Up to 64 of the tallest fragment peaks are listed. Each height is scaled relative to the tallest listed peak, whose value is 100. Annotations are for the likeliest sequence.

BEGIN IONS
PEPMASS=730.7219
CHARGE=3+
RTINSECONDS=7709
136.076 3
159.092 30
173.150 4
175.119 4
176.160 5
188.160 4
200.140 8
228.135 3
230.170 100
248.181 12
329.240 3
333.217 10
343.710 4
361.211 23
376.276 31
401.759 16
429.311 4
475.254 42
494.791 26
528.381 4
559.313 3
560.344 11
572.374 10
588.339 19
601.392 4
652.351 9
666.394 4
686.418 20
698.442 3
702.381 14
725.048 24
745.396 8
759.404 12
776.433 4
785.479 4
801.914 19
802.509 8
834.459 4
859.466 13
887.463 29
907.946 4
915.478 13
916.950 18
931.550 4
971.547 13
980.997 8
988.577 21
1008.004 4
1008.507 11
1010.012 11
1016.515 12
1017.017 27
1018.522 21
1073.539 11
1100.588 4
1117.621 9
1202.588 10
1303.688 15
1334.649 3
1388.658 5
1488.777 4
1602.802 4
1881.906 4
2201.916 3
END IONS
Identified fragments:
y1 +K[+229.1629]: 376.276
y5: 802.509
y5++: 401.759
y6 +E: 931.550
y7 +G: 988.577
y7++: 494.791
y8 +E: 1117.621
y8++: 559.313
y9 +W: 1303.688
y9++: 652.351
y11 +GQ: 1488.777
y12++ +N: 801.914
y14++ +NI: 915.478
b1 +[+229.1629]-M: 361.211
b2 +N: 475.254
b3 +I: 588.339
b4 +N: 702.381
b5 +G: 759.404
b6 +Q: 887.463
b7 +W: 1073.539
b8 +E: 1202.588
b10 +GE: 1388.658
b14++: 907.946
y3-NH3: 572.374
y4-NH3: 686.418
y4-NH3++: 343.710
y5-NH3: 785.479
y7-NH3: 971.547
y8-NH3: 1100.588
a1: 333.217
a3: 560.344
a6: 859.466
precursor-NH3+++: 725.048
NI-CO internal: 200.140
NI internal: 228.135
W immonium: 159.092
whole tag: 230.170
Candidates, best first:
1. [+229.1629]-MNINGQWEGEVNGRK[+229.1629], 99%
Modified residues: a TMT 6/10/11-plex tag on the N-terminus and a TMT 6/10/11-plex tag on K15 | Calculated mass: 2189.1417 Da | Mass error: +1.0 ppm | Intensity explained: 75% | Backbone bonds with an ion: 11 of 14 | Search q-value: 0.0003 | Protein match: Crk-like protein (CRKL, P46109) | Organism: Homo sapiens | Residues the ladder does not order: V11-R14

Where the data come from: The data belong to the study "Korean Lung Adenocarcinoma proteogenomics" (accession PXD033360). Sample from Homo sapiens. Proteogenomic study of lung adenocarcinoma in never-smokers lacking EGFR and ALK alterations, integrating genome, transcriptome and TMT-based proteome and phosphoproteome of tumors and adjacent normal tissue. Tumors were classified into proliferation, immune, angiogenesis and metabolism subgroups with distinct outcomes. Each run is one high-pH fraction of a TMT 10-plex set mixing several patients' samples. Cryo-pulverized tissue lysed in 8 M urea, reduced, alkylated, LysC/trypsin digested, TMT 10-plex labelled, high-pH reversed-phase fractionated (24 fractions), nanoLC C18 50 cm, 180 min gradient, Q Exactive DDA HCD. Experimental condition: material: lung tissue; clinical group: never-smoker lung adenocarcinoma without EGFR or ALK alteration; extract: tryptic peptides, high-pH reversed-phase fraction, global proteome; fraction: 22. The protease used was trypsin. Instrument = Q Exactive; fragmentation = HCD.